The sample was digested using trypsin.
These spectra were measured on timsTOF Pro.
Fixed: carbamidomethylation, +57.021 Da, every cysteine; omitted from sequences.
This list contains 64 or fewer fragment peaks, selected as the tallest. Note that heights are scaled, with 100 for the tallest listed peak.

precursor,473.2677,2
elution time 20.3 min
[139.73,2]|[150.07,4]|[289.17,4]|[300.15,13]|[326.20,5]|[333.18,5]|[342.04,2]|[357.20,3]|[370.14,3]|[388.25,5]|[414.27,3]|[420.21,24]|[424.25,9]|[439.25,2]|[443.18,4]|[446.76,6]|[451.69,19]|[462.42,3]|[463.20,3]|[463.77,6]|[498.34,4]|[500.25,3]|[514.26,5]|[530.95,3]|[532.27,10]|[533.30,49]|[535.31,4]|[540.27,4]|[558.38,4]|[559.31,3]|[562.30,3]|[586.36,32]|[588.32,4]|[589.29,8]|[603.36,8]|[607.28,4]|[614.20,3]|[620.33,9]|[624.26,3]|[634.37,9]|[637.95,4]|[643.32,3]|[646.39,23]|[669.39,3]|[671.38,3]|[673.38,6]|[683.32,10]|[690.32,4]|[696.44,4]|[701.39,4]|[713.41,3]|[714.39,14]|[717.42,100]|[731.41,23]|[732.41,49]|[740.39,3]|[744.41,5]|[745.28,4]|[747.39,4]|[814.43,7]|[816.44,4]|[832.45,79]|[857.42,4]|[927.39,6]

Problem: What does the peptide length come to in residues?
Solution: 9 residues in total.

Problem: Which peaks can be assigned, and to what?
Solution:
333.18,y3 +GTR
420.21,y4 +S
533.30,y5 +L
646.39,y6 +L
717.42,y7 +A
832.45,y8 +D
300.15,b3 +IDA
814.43,y8-H2O

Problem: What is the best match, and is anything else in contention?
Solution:
  IDALLSGTR - confident

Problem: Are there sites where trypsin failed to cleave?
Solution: There are none.